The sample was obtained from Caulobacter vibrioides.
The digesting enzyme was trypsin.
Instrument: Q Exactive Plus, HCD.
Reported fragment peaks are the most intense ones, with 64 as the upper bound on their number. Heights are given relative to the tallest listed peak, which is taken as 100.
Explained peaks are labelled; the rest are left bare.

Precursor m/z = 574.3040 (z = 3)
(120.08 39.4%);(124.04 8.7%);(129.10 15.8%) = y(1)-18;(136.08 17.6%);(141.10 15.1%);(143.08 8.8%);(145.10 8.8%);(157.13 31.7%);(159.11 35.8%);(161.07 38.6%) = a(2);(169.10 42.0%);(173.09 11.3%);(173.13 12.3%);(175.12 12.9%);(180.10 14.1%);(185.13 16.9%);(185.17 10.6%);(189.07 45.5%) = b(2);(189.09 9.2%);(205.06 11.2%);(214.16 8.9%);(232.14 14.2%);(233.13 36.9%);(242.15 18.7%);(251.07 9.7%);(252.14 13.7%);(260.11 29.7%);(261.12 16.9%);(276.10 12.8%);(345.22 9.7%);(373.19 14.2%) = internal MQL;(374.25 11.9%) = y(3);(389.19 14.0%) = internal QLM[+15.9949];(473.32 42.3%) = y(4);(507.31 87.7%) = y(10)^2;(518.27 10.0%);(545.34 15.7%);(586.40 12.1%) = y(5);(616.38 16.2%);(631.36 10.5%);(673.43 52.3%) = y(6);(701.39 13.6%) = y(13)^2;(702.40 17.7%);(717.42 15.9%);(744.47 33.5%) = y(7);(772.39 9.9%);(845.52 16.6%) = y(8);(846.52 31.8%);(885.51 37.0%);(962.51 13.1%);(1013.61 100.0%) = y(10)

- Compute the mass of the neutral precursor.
  The m/z less the proton mass (1.00728), all multiplied by 3, is 1719.890 Da.

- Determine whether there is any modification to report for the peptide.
  Yes, it bears oxidation on M6.

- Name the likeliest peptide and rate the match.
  {"GMMQLM[+15.9949]PATASLVARK": "90%", "GMM[+15.9949]QLMPATASLVARK": "5%"}

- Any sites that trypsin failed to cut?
  Yes: after R15 (1 in all).